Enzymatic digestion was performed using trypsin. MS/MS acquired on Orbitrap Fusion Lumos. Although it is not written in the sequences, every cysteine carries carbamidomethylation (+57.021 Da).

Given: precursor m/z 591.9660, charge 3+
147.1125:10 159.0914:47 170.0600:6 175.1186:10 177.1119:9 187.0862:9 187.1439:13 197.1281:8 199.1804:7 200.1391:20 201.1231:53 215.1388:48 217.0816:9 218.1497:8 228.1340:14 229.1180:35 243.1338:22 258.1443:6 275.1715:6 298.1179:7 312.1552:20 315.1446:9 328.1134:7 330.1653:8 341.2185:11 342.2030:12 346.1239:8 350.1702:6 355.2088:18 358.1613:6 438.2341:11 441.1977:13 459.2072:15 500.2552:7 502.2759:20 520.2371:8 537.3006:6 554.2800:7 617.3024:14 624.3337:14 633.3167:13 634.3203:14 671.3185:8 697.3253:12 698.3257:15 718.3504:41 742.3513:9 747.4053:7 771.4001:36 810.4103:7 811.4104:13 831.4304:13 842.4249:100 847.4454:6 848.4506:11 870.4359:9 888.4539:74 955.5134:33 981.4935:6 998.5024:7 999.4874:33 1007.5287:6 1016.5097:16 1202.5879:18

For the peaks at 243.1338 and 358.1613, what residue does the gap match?
A gap of 115.0275 fits aspartate (D), residue mass 115.0269.

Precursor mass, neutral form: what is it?
The neutral mass is 1772.876 Da, from (m/z − 1.00728) × 3.

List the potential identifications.
LEDTLWQGLTDFHAK (confident)

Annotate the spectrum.
y1 147.1125; imm W 159.0914; y2-H2O 200.1391; y2-NH3 201.1231; a2 215.1388; internal DT 217.0816; y2 218.1497; b2 243.1338; internal WQ 315.1446; internal EDT-H2O 328.1134; a3 330.1653; internal EDT 346.1239; y3 355.2088; b3 358.1613; b4-H2O 441.1977; b4 459.2072; y4 502.2759; b5-H2O 554.2800; y5 617.3024; y6 718.3504; y7 831.4304; y8-H2O 870.4359; y8 888.4539; y9-H2O 998.5024; y9-NH3 999.4874; y9 1016.5097; y10 1202.5879
Further peaks fit a co-eluting peptide: GPVREGDVLTLLESER/3 at m/z 590.65, with y1 175.1186; y4 520.2371; y5 633.3167; b8 810.4103; y7 847.4454